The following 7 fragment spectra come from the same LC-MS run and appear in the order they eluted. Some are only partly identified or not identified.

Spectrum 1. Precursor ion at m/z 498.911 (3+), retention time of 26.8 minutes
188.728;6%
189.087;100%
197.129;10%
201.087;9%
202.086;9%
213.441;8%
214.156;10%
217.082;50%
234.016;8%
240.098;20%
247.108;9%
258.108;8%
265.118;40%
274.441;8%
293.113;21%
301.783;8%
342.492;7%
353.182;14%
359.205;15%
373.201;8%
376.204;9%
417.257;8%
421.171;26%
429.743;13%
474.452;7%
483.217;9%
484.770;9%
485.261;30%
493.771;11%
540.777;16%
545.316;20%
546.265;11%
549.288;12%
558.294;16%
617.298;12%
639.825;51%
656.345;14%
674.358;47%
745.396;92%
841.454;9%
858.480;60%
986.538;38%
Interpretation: no peptide assigned

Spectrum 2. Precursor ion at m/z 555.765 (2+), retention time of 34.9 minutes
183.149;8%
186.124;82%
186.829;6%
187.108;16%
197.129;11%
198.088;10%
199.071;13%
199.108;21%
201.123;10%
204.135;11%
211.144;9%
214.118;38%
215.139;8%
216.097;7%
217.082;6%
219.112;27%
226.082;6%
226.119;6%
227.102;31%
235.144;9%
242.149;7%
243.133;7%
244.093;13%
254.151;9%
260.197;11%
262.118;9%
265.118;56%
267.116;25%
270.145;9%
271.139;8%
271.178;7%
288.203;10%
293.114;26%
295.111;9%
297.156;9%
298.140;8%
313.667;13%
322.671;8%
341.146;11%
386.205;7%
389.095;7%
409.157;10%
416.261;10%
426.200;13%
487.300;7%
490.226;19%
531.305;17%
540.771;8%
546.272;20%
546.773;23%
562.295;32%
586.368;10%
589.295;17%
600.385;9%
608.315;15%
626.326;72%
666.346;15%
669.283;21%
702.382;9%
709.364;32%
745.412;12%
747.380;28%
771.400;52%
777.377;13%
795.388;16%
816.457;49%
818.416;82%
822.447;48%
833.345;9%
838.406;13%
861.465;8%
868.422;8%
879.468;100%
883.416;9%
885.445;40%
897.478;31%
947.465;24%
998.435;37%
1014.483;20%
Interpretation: YEASEGWIR
How sure: very likely
Not ruled out: n/a
PTMs: none
Intensity explained: 16%
Species: Chlorobaculum tepidum
Ions assigned: 288.20 y2, 531.31 y4, 747.38 y6, 818.42 y7, 947.47 y8, 293.11 b2, 271.18 y2-NH3, 265.12 a2

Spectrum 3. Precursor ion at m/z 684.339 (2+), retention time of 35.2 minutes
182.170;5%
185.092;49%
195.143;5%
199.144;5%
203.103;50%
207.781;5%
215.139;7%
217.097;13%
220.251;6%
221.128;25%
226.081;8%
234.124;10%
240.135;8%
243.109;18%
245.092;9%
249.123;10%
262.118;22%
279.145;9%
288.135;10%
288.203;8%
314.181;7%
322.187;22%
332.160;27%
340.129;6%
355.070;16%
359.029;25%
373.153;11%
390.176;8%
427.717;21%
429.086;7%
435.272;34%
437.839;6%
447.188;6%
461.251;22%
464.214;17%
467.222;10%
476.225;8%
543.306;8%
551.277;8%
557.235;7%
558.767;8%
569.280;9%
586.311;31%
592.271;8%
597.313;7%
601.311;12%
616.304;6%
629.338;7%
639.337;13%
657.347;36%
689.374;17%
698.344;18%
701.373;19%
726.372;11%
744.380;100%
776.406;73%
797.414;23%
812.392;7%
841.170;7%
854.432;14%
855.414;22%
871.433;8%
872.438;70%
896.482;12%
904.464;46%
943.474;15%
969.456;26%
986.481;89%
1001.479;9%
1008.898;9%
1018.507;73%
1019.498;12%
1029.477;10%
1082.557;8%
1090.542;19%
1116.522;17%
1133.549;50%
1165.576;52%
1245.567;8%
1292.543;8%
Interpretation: no peptide assigned

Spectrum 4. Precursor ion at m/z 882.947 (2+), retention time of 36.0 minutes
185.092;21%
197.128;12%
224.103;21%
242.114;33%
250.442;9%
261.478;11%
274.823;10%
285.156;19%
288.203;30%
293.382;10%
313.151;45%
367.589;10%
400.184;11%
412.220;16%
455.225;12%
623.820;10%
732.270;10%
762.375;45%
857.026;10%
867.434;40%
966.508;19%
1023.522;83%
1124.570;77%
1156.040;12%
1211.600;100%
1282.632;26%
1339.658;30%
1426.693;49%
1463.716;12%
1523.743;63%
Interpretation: none found

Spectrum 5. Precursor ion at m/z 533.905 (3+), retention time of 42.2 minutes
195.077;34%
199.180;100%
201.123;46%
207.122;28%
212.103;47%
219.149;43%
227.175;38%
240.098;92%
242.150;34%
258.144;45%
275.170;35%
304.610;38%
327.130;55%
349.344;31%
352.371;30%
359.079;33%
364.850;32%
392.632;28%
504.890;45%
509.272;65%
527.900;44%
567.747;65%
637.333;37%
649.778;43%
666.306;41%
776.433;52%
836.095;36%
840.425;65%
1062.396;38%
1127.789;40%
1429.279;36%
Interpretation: no peptide assigned

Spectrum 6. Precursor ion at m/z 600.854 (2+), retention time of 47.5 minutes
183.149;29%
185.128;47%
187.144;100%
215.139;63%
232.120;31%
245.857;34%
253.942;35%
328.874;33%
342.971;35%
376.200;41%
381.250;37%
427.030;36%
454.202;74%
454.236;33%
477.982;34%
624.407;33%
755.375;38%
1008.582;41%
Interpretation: unknown

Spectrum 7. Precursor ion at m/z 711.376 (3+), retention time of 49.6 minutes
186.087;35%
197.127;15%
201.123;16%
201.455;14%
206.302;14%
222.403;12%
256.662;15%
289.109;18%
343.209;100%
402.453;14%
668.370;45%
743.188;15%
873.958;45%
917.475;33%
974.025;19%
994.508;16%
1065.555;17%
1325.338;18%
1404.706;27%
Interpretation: none found

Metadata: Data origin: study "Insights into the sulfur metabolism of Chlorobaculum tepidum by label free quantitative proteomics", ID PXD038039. Sample: Chlorobaculum tepidum TLS. The sample: material: extracellular sulfur globules; time: 20 hours post incubation. The peptides result from digestion with trypsin. Fragmentation = HCD.